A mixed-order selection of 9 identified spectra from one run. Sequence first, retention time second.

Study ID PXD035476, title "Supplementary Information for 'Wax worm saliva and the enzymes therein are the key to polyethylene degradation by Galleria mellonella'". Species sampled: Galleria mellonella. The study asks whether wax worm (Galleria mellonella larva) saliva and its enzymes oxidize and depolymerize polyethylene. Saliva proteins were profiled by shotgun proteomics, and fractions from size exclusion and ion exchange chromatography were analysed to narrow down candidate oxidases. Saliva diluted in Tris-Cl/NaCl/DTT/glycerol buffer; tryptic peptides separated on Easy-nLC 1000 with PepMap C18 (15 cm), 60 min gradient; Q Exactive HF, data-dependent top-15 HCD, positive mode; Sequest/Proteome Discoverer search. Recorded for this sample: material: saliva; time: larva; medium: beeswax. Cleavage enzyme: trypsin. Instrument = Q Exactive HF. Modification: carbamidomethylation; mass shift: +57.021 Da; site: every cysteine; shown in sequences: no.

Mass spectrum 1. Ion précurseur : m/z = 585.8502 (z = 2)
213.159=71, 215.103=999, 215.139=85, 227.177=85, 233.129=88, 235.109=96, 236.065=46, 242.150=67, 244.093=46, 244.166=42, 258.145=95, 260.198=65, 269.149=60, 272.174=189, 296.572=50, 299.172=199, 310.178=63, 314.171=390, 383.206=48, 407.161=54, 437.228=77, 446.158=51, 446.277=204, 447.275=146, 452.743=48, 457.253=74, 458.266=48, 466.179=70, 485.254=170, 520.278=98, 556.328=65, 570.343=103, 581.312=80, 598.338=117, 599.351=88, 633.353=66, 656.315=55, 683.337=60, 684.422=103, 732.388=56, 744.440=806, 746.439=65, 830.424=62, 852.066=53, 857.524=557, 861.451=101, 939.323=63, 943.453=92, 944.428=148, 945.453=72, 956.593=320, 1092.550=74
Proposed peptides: {"DVVLGLQWIK": "99%"}
What each peak is:
* 213.16 = internal-VL
* 215.10 = b2
* 242.15 = internal-LQ
* 260.20 = y2
* 299.17 = internal-GLQ
* 314.17 = b3
* 446.28 = y3
* 485.25 = internal-GLQW
* 556.33 = y4-H2O
* 744.44 = y6
* 857.52 = y7
* 956.59 = y8
RT: 58.9 min

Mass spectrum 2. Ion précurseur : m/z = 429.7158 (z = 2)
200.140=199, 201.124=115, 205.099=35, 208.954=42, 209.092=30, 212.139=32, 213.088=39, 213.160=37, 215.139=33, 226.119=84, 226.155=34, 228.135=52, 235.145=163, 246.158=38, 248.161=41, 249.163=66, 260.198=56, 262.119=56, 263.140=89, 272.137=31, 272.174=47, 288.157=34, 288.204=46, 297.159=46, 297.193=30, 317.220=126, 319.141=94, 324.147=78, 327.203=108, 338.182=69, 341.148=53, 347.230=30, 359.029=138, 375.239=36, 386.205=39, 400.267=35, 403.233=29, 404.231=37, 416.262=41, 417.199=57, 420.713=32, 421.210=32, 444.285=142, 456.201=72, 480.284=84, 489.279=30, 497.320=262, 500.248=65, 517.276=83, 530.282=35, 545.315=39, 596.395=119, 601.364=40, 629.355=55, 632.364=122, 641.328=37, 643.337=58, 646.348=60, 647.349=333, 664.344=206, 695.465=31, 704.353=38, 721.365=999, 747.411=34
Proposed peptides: {"HGFNIDR": "98%"}
What each peak is:
* 272.14 = y2-H2O
* 319.14 = internal-GFN
* 324.15 = b3-H2O
* 386.21 = y3-NH3
* 403.23 = y3
* 420.71 = parent-H2O++
* 456.20 = b4
* 500.25 = y4-NH3
* 517.28 = y4
* 664.34 = y5
* 721.37 = y6
RT: 7.8 min

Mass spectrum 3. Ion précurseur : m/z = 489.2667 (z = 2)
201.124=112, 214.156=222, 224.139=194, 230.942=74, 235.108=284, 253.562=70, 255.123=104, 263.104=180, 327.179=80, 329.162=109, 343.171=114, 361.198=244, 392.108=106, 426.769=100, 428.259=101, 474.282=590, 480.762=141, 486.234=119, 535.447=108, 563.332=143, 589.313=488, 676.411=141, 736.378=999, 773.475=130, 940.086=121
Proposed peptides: {"QLFDLWR": "99%"}
What each peak is:
* 214.16 = a2
* 224.14 = b2-H2O
* 235.11 = internal-FD-CO
* 263.10 = internal-FD
* 361.20 = y2
* 474.28 = y3
* 486.23 = b4-H2O
* 589.31 = y4
* 736.38 = y5
RT: 52.8 min

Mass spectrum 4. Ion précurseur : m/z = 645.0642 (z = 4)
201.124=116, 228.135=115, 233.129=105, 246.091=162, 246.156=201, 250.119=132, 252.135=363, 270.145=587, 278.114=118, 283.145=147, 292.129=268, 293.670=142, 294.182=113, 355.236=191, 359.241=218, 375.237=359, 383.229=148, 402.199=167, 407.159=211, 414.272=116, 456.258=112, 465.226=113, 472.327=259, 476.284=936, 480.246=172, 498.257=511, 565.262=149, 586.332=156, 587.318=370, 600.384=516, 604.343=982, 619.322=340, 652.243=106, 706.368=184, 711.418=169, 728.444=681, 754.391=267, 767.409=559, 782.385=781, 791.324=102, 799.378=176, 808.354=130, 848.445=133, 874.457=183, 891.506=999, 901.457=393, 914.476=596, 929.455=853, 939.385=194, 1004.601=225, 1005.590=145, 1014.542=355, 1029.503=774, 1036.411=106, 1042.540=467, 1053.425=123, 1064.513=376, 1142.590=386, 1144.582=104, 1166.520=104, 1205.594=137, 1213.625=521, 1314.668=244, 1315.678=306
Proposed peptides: {"SSINYENMNIPTALDFYQTSLR": "99%"}
What each peak is:
* 201.12 = internal-SI
* 228.14 = internal-IN
* 246.09 = internal-NM
* 250.12 = internal-NY-CO
* 270.15 = b3-H2O
* 278.11 = internal-NY
* 292.13 = internal-YQ
* 293.67 = y5-H2O++
* 375.24 = y3
* 383.23 = internal-IPTA
* 402.20 = b4
* 407.16 = internal-NYE
* 476.28 = y4
* 498.26 = internal-PTALD
* 565.26 = b5
* 586.33 = y5-H2O
* 587.32 = y5-NH3
* 604.34 = y5
* 706.37 = y12++
* 754.39 = y13-NH3++
* 767.41 = y6
* 791.32 = b7-NH3
* 808.35 = b7
* 914.48 = y7
* 939.39 = b8
* 1029.50 = y8
* 1036.41 = b9-NH3
* 1053.43 = b9
* 1142.59 = y9
* 1166.52 = b10
* 1213.63 = y10
* 1314.67 = y11
* 1315.68 = y11 isotope
Apparently also in the isolation window: RGEIYYFIYQQILAR (3+), giving y2 246.16, y3 359.24, b4 456.26, y4 472.33, y5 600.38, b5 619.32, y6 728.44, b6 782.39, y7 891.51, b7 929.46, b8 1042.54
RT: 68.6 min

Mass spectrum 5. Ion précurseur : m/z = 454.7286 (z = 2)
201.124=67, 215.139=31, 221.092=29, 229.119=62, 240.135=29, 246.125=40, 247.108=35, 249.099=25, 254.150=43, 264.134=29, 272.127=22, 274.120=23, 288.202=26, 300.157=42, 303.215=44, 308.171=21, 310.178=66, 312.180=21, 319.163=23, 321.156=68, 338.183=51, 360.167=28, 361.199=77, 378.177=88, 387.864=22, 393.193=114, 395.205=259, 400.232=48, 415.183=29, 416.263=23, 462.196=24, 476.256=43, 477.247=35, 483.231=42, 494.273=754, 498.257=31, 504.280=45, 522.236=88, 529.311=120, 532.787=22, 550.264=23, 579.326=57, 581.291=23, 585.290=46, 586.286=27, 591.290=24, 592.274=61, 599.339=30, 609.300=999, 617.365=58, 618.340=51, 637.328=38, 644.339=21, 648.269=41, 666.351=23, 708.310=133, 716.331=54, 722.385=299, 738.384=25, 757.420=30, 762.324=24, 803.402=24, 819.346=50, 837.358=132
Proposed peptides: {"DAIDVGYR": "99%"}
What each peak is:
* 201.12 = internal-ID-CO
* 221.09 = internal-GY
* 229.12 = internal-ID
* 272.13 = internal-DVG
* 300.16 = b3
* 321.16 = y2-NH3
* 338.18 = y2
* 378.18 = y3-NH3
* 395.21 = y3
* 415.18 = b4
* 477.25 = y4-NH3
* 494.27 = y4
* 591.29 = y5-H2O
* 592.27 = y5-NH3
* 609.30 = y5
* 716.33 = b7-H2O
* 722.39 = y6
RT: 20.3 min

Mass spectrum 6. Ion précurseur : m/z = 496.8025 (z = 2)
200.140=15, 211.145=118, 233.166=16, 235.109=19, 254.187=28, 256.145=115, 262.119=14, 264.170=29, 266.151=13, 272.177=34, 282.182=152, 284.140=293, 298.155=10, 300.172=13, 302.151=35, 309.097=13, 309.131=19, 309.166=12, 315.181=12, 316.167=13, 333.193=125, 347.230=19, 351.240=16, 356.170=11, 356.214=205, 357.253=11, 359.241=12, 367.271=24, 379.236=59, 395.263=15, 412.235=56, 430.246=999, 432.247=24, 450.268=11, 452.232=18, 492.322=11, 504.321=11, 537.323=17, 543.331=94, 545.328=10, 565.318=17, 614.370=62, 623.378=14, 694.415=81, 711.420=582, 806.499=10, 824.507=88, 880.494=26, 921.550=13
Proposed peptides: {"APLPAIPWK": "99%"}
What each peak is:
* 211.15 = internal-PL
* 254.19 = a3
* 256.15 = internal-PW-CO
* 264.17 = b3-H2O
* 282.18 = b3
* 284.14 = internal-PW
* 315.18 = y2-H2O
* 316.17 = y2-NH3
* 333.19 = y2
* 351.24 = a4
* 356.21 = y6++
* 379.24 = b4
* 412.24 = y3-H2O
* 430.25 = y3
* 450.27 = b5
* 492.32 = internal-PLPAI
* 543.33 = y4
* 565.32 = internal-PAIPW
* 614.37 = y5
* 711.42 = y6
* 824.51 = y7
* 921.55 = y8
Apparently also in the isolation window: LWAYLTVK (2+), giving b2 300.17, y3 347.23, y5 623.38, y6 694.42, y7 880.49
RT: 42.5 min

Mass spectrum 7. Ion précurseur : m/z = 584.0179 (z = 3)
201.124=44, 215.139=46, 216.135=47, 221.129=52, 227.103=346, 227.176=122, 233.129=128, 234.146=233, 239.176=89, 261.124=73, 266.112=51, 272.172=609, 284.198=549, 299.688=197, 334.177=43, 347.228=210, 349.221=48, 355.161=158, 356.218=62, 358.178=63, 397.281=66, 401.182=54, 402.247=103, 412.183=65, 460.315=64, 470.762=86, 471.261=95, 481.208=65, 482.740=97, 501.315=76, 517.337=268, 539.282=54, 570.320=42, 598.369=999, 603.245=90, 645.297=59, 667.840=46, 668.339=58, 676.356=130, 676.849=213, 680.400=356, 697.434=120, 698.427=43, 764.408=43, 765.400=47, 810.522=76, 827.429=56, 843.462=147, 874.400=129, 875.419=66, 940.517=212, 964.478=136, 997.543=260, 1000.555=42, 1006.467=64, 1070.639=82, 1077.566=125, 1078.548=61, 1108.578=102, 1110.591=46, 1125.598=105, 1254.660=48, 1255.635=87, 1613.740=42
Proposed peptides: {"LIELGGPPYLVPVVQR": "99%"}
What each peak is:
* 227.18 = b2
* 299.69 = y5++
* 349.22 = y6++
* 356.22 = b3
* 358.18 = internal-PPY
* 402.25 = y3
* 471.26 = internal-PPYL
* 501.32 = y4
* 598.37 = y5
* 680.40 = b7
* 697.43 = y6
* 810.52 = y7
* 940.52 = b9
* 1070.64 = y9
Apparently also in the isolation window: GLIIPEQGPYYGILSK (3+), giving y2 234.15, b3 284.20, y3 347.23, b4 397.28, y4 460.32, y5 517.34, y7 843.46, y9 997.54, y10 1125.60
RT: 59.4 min

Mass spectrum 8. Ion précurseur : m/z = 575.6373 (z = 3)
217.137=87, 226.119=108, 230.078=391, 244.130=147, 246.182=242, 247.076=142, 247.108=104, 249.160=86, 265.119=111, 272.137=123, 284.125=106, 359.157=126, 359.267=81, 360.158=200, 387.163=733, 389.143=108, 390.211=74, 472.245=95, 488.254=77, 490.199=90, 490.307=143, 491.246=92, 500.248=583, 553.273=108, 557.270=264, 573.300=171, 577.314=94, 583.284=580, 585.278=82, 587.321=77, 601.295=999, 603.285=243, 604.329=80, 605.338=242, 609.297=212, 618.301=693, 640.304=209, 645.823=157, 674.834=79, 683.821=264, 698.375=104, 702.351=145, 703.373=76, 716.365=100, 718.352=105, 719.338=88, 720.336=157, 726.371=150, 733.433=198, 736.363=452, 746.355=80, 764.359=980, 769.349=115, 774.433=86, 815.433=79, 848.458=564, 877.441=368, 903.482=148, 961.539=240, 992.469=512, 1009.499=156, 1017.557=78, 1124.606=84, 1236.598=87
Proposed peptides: {"RDDLTYLDKDMLVK": "99%"}
What each peak is:
* 244.13 = internal-DK
* 246.18 = y2
* 247.08 = internal-DM
* 247.11 = internal-TY-H2O
* 265.12 = internal-TY
* 272.14 = b2
* 359.16 = internal-DKD
* 359.27 = y3
* 360.16 = internal-DML
* 387.16 = b3
* 472.25 = internal-LDKD
* 488.25 = internal-KDML
* 490.20 = internal-DKDM
* 490.31 = y4
* 500.25 = b4
* 573.30 = a5
* 583.28 = b5-H2O
* 587.32 = y5-H2O
* 601.30 = b5
* 604.33 = y10-H2O++
* 605.34 = y5
* 609.30 = b10-H2O++
* 618.30 = b10++
* 683.82 = b11++
* 733.43 = y6
* 736.36 = a6
* 746.36 = b6-H2O
* 764.36 = b6
* 848.46 = y7
* 877.44 = b7
* 961.54 = y8
* 992.47 = b8
* 1124.61 = y9
RT: 35.6 min

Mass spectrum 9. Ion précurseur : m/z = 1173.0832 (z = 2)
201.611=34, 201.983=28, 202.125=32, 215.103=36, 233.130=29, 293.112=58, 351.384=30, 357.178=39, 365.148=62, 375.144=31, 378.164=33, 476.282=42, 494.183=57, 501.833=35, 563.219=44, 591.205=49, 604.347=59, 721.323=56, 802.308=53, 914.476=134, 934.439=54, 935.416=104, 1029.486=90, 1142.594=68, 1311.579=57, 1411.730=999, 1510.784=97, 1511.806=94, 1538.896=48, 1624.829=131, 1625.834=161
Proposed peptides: {"NSYENLNVPTALDFYQTSLR": "99%"}
What each peak is:
* 357.18 = internal-ENL
* 365.15 = b3
* 476.28 = y4
* 494.18 = b4
* 591.21 = b5-NH3
* 604.35 = y5
* 721.32 = b6
* 914.48 = y7
* 934.44 = b8
* 1029.49 = y8
* 1142.59 = y9
* 1411.73 = y12
* 1510.78 = y13
* 1624.83 = y14
* 1625.83 = y14 isotope
RT: 64.9 min